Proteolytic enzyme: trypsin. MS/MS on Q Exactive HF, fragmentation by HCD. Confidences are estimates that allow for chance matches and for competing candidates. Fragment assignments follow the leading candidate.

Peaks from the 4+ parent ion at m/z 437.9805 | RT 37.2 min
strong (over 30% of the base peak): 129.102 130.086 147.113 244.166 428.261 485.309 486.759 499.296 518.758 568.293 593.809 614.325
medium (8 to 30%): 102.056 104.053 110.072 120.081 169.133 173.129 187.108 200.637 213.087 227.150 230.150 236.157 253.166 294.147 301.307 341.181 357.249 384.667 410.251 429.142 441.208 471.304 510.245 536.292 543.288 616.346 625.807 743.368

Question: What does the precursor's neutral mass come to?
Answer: Multiplying (m/z − 1.00728) by 4 gives a neutral mass of 1747.893 Da.

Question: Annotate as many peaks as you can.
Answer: b(6)+ 614.325, y(1)-H2O+ 129.102, y(8)-CH4SO++ 486.759, y(8)++ 518.758, y(1)+ 147.113, b(4)+ 428.261, b(5)+ 499.296, y(1)-NH3+ 130.086, y(10)-CH4SO++ 593.809, y(9)++ 568.293, immonium M 104.053, y(9)-CH4SO++ 536.292, b(10)++ 543.288, y(2)-CH4SO+ 230.150, a(5)+ 471.304, b(4)-H2O+ 410.251, y(10)++ 625.807, immonium E 102.056, y(2)+ 294.147, y(8)-NH3++ 510.245, b(2)-NH3+ 253.166

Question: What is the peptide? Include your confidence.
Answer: LRGTADVTRDLQEM(ox)K - confident, 99%

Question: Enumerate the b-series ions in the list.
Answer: b4, b5, b6 and b10.